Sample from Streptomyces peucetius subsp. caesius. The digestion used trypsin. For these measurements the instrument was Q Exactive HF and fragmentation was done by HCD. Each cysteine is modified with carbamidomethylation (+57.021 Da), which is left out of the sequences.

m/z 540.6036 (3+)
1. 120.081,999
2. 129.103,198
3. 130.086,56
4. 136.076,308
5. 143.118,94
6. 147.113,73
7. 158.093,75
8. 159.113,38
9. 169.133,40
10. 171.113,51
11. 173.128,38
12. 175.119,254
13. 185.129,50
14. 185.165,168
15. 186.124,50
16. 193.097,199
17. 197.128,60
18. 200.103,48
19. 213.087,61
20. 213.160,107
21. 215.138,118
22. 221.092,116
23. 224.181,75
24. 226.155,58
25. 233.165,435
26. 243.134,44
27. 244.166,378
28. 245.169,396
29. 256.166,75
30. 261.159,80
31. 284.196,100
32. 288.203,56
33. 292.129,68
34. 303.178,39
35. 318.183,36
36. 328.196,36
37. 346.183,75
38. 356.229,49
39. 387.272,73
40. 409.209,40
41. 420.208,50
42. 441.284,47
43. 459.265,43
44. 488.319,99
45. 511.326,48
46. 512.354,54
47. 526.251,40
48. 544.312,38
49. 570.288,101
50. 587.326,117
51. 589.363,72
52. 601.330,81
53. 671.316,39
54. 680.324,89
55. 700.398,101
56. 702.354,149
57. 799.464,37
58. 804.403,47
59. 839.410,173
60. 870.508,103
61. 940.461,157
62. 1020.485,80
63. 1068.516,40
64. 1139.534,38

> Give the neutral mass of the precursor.
Using (m/z − 1.00728) × 3, the mass is 1618.789 Da.

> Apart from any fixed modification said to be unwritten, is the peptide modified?
No.

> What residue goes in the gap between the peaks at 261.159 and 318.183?
Observed difference: 57.024. Matching residue: glycine (G). Residue mass: 57.021.

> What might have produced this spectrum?
1) FLGYAQTHDQIGNR - 0.99

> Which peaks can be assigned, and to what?
mz,ion
175.119,y1 +R
346.183,y3 +GN
459.265,y4 +I
587.326,y5 +Q
702.354,y6 +D
839.410,y7 +H
420.208,y7^2
940.461,y8 +T
1068.516,y9 +Q
570.288,y10^2 +A
680.324,y12^2 +GY
261.159,b2 +FL
318.183,b3 +G
158.093,y1-NH3
526.251,y9-NH3^2
671.316,y12-H2O^2
233.165,a2
143.118,LG-CO internal
171.113,LG internal
193.097,GY-CO internal
200.103,AQ internal
221.092,GY internal
292.129,GYA internal
120.081,imm. F
136.076,imm. Y

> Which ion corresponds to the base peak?
The peak at m/z 120.081 is the ion imm. F, which here means the immonium ion of phenylalanine.

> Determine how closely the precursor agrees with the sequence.
Theory gives m/z 540.6023; the error is then +2.3 ppm.

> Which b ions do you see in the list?
b2 and b3.